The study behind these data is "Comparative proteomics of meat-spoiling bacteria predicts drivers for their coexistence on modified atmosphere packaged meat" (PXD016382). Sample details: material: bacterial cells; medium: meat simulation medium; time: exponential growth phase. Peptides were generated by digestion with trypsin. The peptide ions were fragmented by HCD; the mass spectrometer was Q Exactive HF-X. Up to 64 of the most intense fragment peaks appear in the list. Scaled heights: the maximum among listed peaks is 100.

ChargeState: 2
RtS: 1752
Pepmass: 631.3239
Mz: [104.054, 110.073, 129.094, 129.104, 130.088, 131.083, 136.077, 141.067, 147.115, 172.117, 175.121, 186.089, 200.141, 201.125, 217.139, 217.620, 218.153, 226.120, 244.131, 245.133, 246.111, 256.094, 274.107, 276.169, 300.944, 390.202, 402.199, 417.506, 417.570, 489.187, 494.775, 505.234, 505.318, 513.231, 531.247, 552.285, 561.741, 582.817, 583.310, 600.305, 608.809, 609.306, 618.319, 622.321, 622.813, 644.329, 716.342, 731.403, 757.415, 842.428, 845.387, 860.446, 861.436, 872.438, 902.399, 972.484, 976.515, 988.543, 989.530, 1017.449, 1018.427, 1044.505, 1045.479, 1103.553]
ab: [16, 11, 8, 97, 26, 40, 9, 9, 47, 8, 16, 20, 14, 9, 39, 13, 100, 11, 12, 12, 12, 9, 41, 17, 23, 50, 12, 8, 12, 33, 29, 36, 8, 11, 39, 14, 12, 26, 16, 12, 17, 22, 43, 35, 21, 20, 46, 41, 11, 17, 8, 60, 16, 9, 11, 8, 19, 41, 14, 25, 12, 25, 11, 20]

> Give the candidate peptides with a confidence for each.
(+57.02)-TDKELIDGDAK
Certainty: high, 90%

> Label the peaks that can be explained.
- y1-H2O, 129.104
- y1-NH3, 130.088
- a1, 131.083
- y1, 147.115
- y2-H2O, 200.141
- y2-NH3, 201.125
- y2, 218.153
- int(DK), 244.131
- a2, 246.111
- b2-H2O, 256.094
- b2, 274.107
- y4, 390.202
- b3, 402.199
- y9 2+, 494.775
- y5, 505.234
- b4-H2O, 513.231
- b4, 531.247
- y10 2+, 552.285
- y6-H2O, 600.305
- y6, 618.319
- parent-H2O 2+, 622.321
- parent-NH3 2+, 622.813
- b5, 644.329
- y7, 731.403
- b6, 757.415
- y8-H2O, 842.428
- y8, 860.446
- b7, 872.438
- y9, 988.543
- b9, 1044.505
- y10, 1103.553